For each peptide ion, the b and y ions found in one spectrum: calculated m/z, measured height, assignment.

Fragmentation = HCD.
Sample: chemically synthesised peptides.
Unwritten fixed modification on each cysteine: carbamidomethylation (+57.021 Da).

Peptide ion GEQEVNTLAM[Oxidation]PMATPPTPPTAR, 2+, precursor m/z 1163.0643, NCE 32
175.119 [8] (y1), 187.071 [5] (b2)
246.156 [2] (y2), 315.130 [9] (b3)
444.173 [15] (b4), 444.257 [2] (y4)
541.309 [44] (y5), 543.241 [7] (b5)
642.357 [2] (y6), 739.410 [6] (y7)
758.332 [4] (b7), 836.462 [100] (y8)
871.416 [4] (b8), 937.510 [22] (y9)
942.453 [5] (b9), 1008.547 [9] (y10)
1089.488 [4] (b10), 1139.588 [3] (y11)
1236.641 [90] (y12), 1383.676 [15] (y13)
1454.713 [14] (y14), 1567.797 [5] (y15)
1782.888 [4] (y17)

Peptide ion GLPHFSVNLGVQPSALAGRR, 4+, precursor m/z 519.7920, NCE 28
171.113 [5] (b2), 175.119 [3] (y1)
215.138 [3] (y6^3), 268.166 [2] (b3)
365.720 [4] (y7^2), 408.911 [5] (y12^3)
414.246 [52] (y8^2), 426.722 [4] (b8^2)
459.279 [2] (y4), 478.275 [38] (y9^2)
483.264 [8] (b9^2), 511.775 [5] (b10^2)
527.809 [22] (y10^2), 552.293 [3] (b5)
556.320 [100] (y11^2), 561.309 [5] (b11^2)
603.667 [3] (y17^3), 612.862 [26] (y12^2)
636.018 [14] (y18^3), 639.325 [4] (b6)
669.884 [16] (y13^2), 738.393 [8] (b7)
762.934 [2] (y15^2), 836.468 [5] (y16^2)
852.436 [20] (b8), 965.520 [3] (b9)
1022.542 [6] (b10)

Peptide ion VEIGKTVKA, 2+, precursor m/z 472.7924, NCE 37
218.150 [32] (y2), 229.118 [100] (b2)
273.684 [1] (y5^2), 302.195 [3] (y6^2)
317.218 [11] (y3), 342.202 [3] (b3)
358.737 [12] (y7^2), 399.224 [1] (b4)
418.266 [19] (y4), 423.258 [4] (y8^2)
527.319 [2] (b5), 546.361 [8] (y5)
603.382 [53] (y6), 628.366 [12] (b6)
716.466 [48] (y7), 727.435 [2] (b7)
845.509 [18] (y8)

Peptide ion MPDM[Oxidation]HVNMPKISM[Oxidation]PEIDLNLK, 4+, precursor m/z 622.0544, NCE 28
147.113 [18] (y1), 244.166 [5] (y4^2)
260.197 [8] (y2), 344.127 [3] (b3)
374.240 [12] (y3), 471.269 [50] (y8^2)
486.690 [5] (b8^2), 487.324 [26] (y4)
515.562 [22] (b13^3), 602.351 [60] (y5)
699.322 [9] (b12^2), 714.697 [4] (y18^3)
715.435 [100] (y6), 753.039 [11] (y19^3)
757.418 [13] (y13^2), 772.840 [74] (b13^2)
785.390 [60] (y20^3), 844.477 [16] (y7)
885.888 [16] (b15^2), 941.530 [51] (y8)
972.374 [5] (b8)

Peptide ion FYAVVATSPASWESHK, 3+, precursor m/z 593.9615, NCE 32
147.113 [22] (y1), 311.139 [93] (b2)
371.204 [18] (y3), 382.176 [62] (b3)
387.182 [5] (y6^2), 471.227 [70] (y8^2)
481.245 [15] (b4), 500.246 [14] (y4)
514.743 [26] (y9^2), 565.267 [13] (y10^2)
580.313 [4] (b5), 600.786 [23] (y11^2)
650.320 [20] (y12^2), 686.326 [14] (y5)
699.854 [3] (y13^2), 735.373 [8] (y14^2)
773.358 [29] (y6), 816.904 [2] (y15^2)
844.395 [19] (y7), 941.448 [100] (y8)
1028.480 [39] (y9), 1129.527 [37] (y10)
1200.564 [30] (y11), 1299.633 [8] (y12)

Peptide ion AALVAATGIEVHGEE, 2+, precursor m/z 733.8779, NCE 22
143.081 [5] (b2), 148.060 [9] (y1)
256.166 [71] (b3), 277.103 [2] (y2)
334.124 [4] (y3), 355.234 [58] (b4)
426.271 [48] (b5), 471.183 [17] (y4)
497.308 [33] (b6), 556.765 [2] (y11^2)
567.319 [2] (b12^2), 570.252 [12] (y5)
598.356 [24] (b7), 606.299 [10] (y12^2)
655.377 [8] (b8), 660.351 [15] (b14^2)
662.841 [11] (y13^2), 699.294 [25] (y6)
768.461 [10] (b9), 812.378 [17] (y7)
869.400 [72] (y8), 897.504 [6] (b10)
970.448 [64] (y9), 1041.485 [71] (y10)
1112.522 [100] (y11), 1211.590 [23] (y12)
1319.695 [3] (b14), 1324.674 [2] (y13)

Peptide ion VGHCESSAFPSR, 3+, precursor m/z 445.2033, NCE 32
157.097 [6] (b2), 175.119 [21] (y1)
180.106 [16] (y3^2), 253.640 [8] (y4^2)
262.151 [10] (y2), 294.156 [3] (b3)
359.204 [100] (y3), 454.187 [3] (b4)
506.272 [30] (y4), 577.309 [17] (y5)
583.229 [6] (b5), 664.341 [7] (y6)
751.373 [3] (y7), 757.293 [5] (b7)
828.331 [18] (b8)

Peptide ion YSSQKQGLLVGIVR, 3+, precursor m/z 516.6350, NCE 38
175.119 [23] (y1), 251.103 [12] (b2)
272.184 [2] (y5^2), 274.187 [8] (y2)
338.135 [1] (b3), 387.271 [8] (y3)
390.188 [1] (b7^2), 444.293 [100] (y4)
446.730 [1] (b8^2), 466.193 [3] (b4)
541.856 [6] (y10^2), 543.361 [77] (y5)
594.288 [2] (b5), 649.401 [1] (y12^2)
656.445 [39] (y6), 692.917 [2] (y13^2)
722.347 [2] (b6), 769.529 [5] (y7)
779.368 [7] (b7), 826.551 [31] (y8)
892.452 [9] (b8), 954.609 [24] (y9)
1005.536 [2] (b9), 1082.704 [7] (y10)

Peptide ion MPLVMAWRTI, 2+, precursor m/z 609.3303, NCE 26
132.102 [1] (y1), 229.101 [11] (b2)
233.150 [3] (y2), 342.185 [48] (b3)
389.207 [1] (y6^2), 389.251 [6] (y3)
441.253 [32] (b4), 493.259 [6] (b8^2)
495.284 [2] (y8^2), 543.810 [60] (y9^2)
572.294 [7] (b5), 575.330 [22] (y4)
643.331 [6] (b6), 646.367 [39] (y5)
777.408 [100] (y6), 829.410 [1] (b7)
876.476 [55] (y7), 985.511 [3] (b8)
989.560 [35] (y8), 1086.613 [25] (y9)

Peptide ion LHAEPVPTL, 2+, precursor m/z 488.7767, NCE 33
132.102 [15] (y1), 233.150 [29] (y2)
251.150 [72] (b2), 274.645 [5] (b5^2)
322.187 [39] (b3), 324.179 [2] (b6^2)
330.202 [81] (y3), 423.229 [15] (b8^2)
451.230 [78] (b4), 548.283 [29] (b5)
647.351 [100] (b6), 845.452 [5] (b8)

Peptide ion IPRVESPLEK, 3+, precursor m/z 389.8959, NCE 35
147.113 [48] (y1), 211.144 [10] (b2)
243.650 [2] (y4^2), 276.155 [17] (y2)
367.245 [7] (b3), 486.292 [10] (y4)
527.798 [100] (y9^2), 573.324 [4] (y5)
682.388 [5] (b6), 779.441 [31] (b7)

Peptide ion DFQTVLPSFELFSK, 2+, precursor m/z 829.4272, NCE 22
147.113 [2] (y1), 234.145 [4] (y2)
263.103 [5] (b2), 381.213 [2] (y3)
391.161 [12] (b3), 492.209 [16] (b4)
591.277 [27] (b5), 623.340 [2] (y5)
698.380 [9] (y12^2), 704.361 [28] (b6)
770.408 [1] (y6), 857.440 [1] (y7)
954.493 [98] (y8), 1067.577 [100] (y9)
1164.557 [1] (b10), 1166.646 [15] (y10)
1267.693 [22] (y11), 1424.710 [1] (b12)

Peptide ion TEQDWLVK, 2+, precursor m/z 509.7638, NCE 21
147.113 [33] (y1), 231.098 [95] (b2)
246.181 [12] (y2), 394.719 [8] (y6^2)
459.240 [16] (y7^2), 660.372 [24] (y5)
788.430 [100] (y6), 872.415 [13] (b7)